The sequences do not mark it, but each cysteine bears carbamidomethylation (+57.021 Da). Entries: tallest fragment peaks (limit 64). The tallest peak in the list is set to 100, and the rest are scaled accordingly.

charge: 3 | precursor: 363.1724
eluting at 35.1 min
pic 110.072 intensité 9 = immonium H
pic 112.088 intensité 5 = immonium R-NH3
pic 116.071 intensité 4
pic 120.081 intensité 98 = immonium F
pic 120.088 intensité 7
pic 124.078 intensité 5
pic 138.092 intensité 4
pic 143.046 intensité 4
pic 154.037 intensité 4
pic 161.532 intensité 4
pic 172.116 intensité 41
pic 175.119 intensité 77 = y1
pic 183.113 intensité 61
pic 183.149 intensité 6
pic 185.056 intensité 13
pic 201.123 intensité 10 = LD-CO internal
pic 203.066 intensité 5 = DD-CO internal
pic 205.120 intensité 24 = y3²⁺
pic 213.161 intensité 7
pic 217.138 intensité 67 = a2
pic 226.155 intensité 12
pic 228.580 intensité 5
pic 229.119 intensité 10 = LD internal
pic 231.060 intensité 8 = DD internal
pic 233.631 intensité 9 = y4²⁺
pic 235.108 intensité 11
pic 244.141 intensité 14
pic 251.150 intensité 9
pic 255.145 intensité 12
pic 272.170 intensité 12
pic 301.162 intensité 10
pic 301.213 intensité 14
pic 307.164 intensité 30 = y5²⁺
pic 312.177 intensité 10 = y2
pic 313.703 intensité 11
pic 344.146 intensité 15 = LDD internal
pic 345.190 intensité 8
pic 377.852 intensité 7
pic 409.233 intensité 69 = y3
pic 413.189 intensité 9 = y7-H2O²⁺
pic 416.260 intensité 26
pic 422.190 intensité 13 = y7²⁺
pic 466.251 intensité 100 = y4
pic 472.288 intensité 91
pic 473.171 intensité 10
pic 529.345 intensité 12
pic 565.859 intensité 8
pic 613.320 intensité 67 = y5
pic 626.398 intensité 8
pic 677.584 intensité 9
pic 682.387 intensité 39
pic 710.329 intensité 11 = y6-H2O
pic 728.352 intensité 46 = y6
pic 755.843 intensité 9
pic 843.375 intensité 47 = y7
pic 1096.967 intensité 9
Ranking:
1. MLDDFGPHR | confident, 99%
Modifications: none | Elemental formula: C47H70N14O14S | Cleavages seen: 7 of 8 | Stretches of unproven order: M1-L2

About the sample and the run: Biological source: Homo sapiens. Fragmented by HCD.